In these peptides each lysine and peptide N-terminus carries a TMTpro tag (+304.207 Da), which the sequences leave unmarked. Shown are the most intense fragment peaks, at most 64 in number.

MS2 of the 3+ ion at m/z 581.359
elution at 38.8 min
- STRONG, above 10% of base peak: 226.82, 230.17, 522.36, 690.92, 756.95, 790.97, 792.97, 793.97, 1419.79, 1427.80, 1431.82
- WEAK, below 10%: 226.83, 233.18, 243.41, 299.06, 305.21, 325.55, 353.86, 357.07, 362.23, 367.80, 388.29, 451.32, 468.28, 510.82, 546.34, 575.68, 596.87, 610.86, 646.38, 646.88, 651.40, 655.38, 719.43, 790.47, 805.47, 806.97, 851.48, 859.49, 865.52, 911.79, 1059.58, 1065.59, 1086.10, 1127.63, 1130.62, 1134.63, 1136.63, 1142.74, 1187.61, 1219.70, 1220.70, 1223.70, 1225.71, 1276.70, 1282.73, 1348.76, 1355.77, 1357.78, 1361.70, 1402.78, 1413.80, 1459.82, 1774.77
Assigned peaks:
451.32	y1 +K
522.36	y2 +A
651.40	y3 +E
851.48	y5 +EA
690.92	y7 2+ +PK
362.23	b1 +G
510.82	b4 2+ +PKE
546.34	b5 2+ +A
1220.70	b6 +E
610.86	b6 2+
646.38	b7 2+ +A
575.68	p-NH3 3+
305.21	whole tag
646.88	b7 2+ 13C
Best candidate: GPKEAEAK 90%
Formula: C59[13C]21H135N13[15N]6O22
Calculated monoisotopic mass: 1741.0556 Da
Matched intensity: 14%
Cleavages seen: 6 of 7
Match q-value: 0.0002
Organism: Bdellovibrio bacteriovorus
Measured neutral mass: 1741.055 Da

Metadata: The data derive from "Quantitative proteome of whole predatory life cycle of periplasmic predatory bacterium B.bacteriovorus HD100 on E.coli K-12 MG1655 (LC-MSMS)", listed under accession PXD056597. The sample was sourced from Bdellovibrio bacteriovorus HD100. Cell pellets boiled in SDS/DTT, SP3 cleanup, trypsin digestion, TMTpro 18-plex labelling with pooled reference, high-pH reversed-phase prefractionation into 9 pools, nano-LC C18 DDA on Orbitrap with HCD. Recorded for this sample: strain: HD100 and K-12 MG1655; material: cell pellet; genotype: wild type; medium: Ca/HEPES buffer. Digestion was done with trypsin. The peptides were measured on Orbitrap Fusion Lumos.